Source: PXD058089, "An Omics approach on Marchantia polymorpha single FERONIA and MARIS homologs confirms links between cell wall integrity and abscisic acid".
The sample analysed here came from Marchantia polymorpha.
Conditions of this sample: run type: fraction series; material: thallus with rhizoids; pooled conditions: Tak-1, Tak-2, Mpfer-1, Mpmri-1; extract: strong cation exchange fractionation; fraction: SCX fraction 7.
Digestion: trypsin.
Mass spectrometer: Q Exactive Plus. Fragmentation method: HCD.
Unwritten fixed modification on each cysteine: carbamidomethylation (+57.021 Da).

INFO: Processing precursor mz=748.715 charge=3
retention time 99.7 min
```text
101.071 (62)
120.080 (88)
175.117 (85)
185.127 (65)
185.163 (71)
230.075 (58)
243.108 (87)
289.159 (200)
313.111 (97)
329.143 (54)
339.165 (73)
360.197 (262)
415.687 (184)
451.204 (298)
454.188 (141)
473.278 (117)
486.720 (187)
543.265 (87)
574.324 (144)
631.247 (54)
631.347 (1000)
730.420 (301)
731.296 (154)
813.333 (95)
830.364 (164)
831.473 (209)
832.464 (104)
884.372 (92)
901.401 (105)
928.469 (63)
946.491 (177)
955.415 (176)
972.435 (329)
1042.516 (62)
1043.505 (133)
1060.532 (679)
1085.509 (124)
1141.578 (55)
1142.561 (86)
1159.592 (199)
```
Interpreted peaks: y1 +R at 175.117, y3 +GG at 289.159, y4 +A at 360.197, y5 +L at 473.278, y6 +T at 574.324, y7 +G at 631.347, y8 +V at 730.420, y9 +T at 831.473, y10 +D at 946.491, y11 +N at 1060.532, y12 +V at 1159.592, b2 +QN at 243.108, b6 at 731.296, b7 +V at 830.364, b8 +A at 901.401, b9 +A at 972.435, b10 +L at 1085.509, y10-H2O at 928.469, y11-H2O at 1042.516, y11-NH3 at 1043.505, y12-H2O at 1141.578, y12-NH3 at 1142.561, b3-NH3 at 339.165, b4-NH3 at 454.188, b7-NH3 at 813.333, b8-NH3 at 884.372, b9-NH3 at 955.415, a1 at 101.071, int AL at 185.127, int ND at 230.075, int VND at 329.143
Best candidate: QNLDMEVAALVNDTVGTLAGGR
Match probability: 0.99
Formula: C93H158N28O34S | Bonds covered: 16 of 21 | Order not fixed by the main ion series: Q1-N2, L3-E6